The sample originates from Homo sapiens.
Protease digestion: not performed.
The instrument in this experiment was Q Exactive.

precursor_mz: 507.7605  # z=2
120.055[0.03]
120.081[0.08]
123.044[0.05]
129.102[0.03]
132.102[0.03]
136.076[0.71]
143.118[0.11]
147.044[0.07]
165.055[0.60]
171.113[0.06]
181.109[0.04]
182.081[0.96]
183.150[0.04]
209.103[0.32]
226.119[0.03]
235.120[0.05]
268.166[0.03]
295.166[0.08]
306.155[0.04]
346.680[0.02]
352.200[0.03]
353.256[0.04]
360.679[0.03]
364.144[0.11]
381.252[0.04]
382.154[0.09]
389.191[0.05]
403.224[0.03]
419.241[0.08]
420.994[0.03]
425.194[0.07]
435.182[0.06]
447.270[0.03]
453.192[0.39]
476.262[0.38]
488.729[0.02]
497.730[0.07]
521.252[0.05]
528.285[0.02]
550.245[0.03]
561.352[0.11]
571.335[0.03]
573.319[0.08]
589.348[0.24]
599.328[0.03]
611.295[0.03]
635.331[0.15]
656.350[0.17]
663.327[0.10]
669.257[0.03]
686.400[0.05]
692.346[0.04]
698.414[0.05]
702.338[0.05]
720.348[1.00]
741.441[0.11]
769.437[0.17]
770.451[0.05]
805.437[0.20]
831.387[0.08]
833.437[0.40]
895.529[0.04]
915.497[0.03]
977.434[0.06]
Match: M(+15.99)PHAPIGLY
Confidence: secure, 99%
Monoisotopic mass: 1013.5004 Da
Explained intensity: 67%
Backbone bonds with an ion: 6 of 8
Observed mass: 1013.506 Da
Peak annotations:
120.055[0.03] = n/a
120.081[0.08] = n/a
123.044[0.05] = n/a
129.102[0.03] = n/a
132.102[0.03] = n/a
136.076[0.71] = imm Y
143.118[0.11] = int IG-CO
147.044[0.07] = n/a
165.055[0.60] = n/a
171.113[0.06] = int IG
181.109[0.04] = int HA-CO
182.081[0.96] = y(1)
183.150[0.04] = n/a
209.103[0.32] = int HA
226.119[0.03] = n/a
235.120[0.05] = int PH
268.166[0.03] = int PIG
295.166[0.08] = y(2)
306.155[0.04] = int PHA
346.680[0.02] = n/a
352.200[0.03] = n/a
353.256[0.04] = n/a
360.679[0.03] = b(7)^2
364.144[0.11] = b(3)-H2O
381.252[0.04] = int PIGL
382.154[0.09] = b(3)
389.191[0.05] = b(4)-CH4SO
403.224[0.03] = n/a
419.241[0.08] = int HAPI
420.994[0.03] = n/a
425.194[0.07] = a(4)
435.182[0.06] = b(4)-H2O
447.270[0.03] = n/a
453.192[0.39] = b(4)
476.262[0.38] = n/a
488.729[0.02] = n/a
497.730[0.07] = n/a
521.252[0.05] = n/a
528.285[0.02] = n/a
550.245[0.03] = b(5)
561.352[0.11] = n/a
571.335[0.03] = n/a
573.319[0.08] = n/a
589.348[0.24] = n/a
599.328[0.03] = b(6)-CH4SO
611.295[0.03] = n/a
635.331[0.15] = a(6)
656.350[0.17] = b(7)-CH4SO
663.327[0.10] = b(6)
669.257[0.03] = n/a
686.400[0.05] = n/a
692.346[0.04] = n/a
698.414[0.05] = n/a
702.338[0.05] = b(7)-H2O
720.348[1.00] = b(7)
741.441[0.11] = n/a
769.437[0.17] = b(8)-CH4SO
770.451[0.05] = n/a
805.437[0.20] = a(8)
831.387[0.08] = n/a
833.437[0.40] = b(8)
895.529[0.04] = n/a
915.497[0.03] = n/a
977.434[0.06] = n/a